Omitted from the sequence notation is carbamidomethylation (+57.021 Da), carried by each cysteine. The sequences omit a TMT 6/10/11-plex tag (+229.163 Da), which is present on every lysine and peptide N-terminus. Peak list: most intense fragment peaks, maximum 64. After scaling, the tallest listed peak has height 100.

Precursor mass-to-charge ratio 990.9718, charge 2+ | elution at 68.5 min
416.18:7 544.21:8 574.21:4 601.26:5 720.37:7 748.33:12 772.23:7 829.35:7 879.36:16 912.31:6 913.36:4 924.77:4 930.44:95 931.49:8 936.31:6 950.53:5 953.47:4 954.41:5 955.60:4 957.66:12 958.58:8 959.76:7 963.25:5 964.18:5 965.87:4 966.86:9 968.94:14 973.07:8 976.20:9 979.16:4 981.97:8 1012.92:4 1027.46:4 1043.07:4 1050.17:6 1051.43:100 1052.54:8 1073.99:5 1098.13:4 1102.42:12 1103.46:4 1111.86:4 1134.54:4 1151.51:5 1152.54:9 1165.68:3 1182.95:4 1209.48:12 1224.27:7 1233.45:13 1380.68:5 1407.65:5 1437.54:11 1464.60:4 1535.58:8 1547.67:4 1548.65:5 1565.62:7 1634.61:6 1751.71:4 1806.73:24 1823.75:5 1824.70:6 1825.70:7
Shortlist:
  GEQGFMGN(deam)TGPTGAVGDR: secure
Mods: deamidation on N8; Mass error: +4.1 ppm; Explained intensity: 71%; Cleavages seen: 14 of 17; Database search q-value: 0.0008; Source protein: Collagen alpha-2(IV) chain (COL4A2, P08572); Order not shown by the fragments: G1-E2, P11-T12, G16-D17
Marked peaks:
1051.43 b8
930.44 y10
1806.73 b17
879.36 b6
1233.45 y13
748.33 b5
1209.48 b10
1102.42 y12
1437.54 y15
1152.54 b9
1052.54 b8 M+1
1535.58 b14
931.49 y10 M+1
544.21 b3
981.97 parent-H2O^2+
416.18 b2
829.35 y9
720.37 a5
1565.62 y16
772.23 y8
936.31 b7
912.31 y10-H2O
1634.61 b15
1380.68 y14
1548.65 y16-NH3
601.26 b4
1407.65 b12
574.21 y6
1464.60 b13
1103.46 y12 M+1
1027.46 y11-H2O
1134.54 b9-H2O
1547.67 y16-H2O

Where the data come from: Source species: Homo sapiens. Proteolysis: trypsin. For these measurements the instrument was Orbitrap Fusion and fragmentation was done by CID. The fragment scans are low resolution (about ±0.5 m/z).